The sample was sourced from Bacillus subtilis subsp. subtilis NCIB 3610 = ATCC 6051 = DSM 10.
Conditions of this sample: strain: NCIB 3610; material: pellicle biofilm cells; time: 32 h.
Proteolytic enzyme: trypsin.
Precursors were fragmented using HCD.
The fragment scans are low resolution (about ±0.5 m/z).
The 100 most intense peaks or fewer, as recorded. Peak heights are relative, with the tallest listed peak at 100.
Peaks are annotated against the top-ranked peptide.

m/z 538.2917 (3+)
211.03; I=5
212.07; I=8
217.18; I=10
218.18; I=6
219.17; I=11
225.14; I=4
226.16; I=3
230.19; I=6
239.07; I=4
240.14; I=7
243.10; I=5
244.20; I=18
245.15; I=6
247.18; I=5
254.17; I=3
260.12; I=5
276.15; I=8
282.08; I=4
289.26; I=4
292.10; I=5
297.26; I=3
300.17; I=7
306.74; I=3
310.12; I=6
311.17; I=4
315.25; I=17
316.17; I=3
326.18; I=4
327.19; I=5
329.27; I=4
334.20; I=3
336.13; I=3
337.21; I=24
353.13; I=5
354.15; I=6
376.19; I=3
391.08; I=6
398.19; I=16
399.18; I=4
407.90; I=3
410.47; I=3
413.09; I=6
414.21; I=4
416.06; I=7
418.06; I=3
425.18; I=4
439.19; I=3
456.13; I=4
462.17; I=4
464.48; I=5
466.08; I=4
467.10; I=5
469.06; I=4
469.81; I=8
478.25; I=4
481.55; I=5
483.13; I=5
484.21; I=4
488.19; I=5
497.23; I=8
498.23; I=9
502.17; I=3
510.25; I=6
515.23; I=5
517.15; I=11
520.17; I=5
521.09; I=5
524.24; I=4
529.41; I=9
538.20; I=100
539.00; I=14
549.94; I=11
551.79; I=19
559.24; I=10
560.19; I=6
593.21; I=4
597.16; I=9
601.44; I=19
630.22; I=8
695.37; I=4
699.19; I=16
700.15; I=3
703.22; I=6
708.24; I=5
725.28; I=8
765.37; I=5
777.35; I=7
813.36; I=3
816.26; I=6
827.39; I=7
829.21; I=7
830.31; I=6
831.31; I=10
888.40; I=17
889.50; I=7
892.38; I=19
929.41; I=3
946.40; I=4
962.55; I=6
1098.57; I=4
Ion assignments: y2 +YK (310.12), y4 +ST (498.23), y5 +V (597.16), y6 +Q (725.28), y9 +PIY (1098.57), y9²⁺ (549.94), b5 (416.06), b6 +V (515.23), b7²⁺ +P (306.74), y2-H2O (292.10), y6-NH3 (708.24), b3-H2O (212.07), b6-H2O (497.23), y7 or b9 (888.40)
Best candidate: TGAVSVPIYQVSTYK
Confidence: 99%
Calculated monoisotopic mass: 1611.8508 Da
Error: +1.5 ppm
Protein match: Cystathionine gamma-lyase (mccB, O05394)
Location: 18-32
Precursor neutral mass: 1611.853 Da
Residues whose order the peaks leave open: T1-S5, I8-Y9, S12-T13, Y14-K15